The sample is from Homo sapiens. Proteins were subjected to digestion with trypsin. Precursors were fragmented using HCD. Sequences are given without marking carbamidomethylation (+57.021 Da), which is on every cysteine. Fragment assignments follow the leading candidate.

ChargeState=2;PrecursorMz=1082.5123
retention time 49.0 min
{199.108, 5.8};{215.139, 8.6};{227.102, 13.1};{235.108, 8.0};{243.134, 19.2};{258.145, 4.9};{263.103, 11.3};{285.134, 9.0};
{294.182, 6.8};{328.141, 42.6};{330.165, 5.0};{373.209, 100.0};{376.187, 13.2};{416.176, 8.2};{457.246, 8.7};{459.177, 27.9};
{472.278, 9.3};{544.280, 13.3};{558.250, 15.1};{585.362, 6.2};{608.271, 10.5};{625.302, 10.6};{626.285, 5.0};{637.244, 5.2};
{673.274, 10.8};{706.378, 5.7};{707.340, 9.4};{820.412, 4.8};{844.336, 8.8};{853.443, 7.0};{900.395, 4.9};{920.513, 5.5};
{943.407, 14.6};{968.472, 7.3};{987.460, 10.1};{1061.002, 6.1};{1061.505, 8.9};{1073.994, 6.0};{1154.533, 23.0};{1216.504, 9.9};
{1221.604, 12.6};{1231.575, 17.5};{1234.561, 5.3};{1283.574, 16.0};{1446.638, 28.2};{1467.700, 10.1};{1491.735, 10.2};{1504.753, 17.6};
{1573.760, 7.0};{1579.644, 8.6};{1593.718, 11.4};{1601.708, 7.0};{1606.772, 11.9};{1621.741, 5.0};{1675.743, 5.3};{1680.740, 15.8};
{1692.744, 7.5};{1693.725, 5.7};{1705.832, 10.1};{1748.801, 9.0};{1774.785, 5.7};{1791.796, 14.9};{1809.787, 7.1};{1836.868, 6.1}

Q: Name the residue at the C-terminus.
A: K, that is, lysine.

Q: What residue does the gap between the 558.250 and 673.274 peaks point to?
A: The gap comes to 115.024. The residue that fits is aspartate (D), residue mass 115.027.

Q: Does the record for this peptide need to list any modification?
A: Yes, specifically carbamylation on the N-terminus.

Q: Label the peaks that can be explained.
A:
373.209 → y3
472.278 → y4
585.362 → y5
1221.604 → y11
1491.735 → y14
1606.772 → y15
1705.832 → y16
1836.868 → y17
987.460 → y18(2+)
328.141 → b2
459.177 → b3
558.250 → b4
673.274 → b5
844.336 → b7
943.407 → b8
1216.504 → b11
1579.644 → b14
1692.744 → b15
1791.796 → b16
258.145 → y2-H2O
1774.785 → b16-NH3
1073.994 → precursor-NH3(2+)
199.108 → int(PE-CO)
227.102 → int(PE)
330.165 → int(TDL)

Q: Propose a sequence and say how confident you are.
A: {"(carb)-FHMVDGNVSGEFTDLVPEK": "99%"}

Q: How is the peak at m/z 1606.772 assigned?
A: That's y15 at m/z 1606.772, in other words the last 15 residues (DGNVSGEFTDLVPEK), charge 1+.

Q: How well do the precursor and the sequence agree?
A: The calculated m/z is 1082.5044, so the error is +7.3 ppm.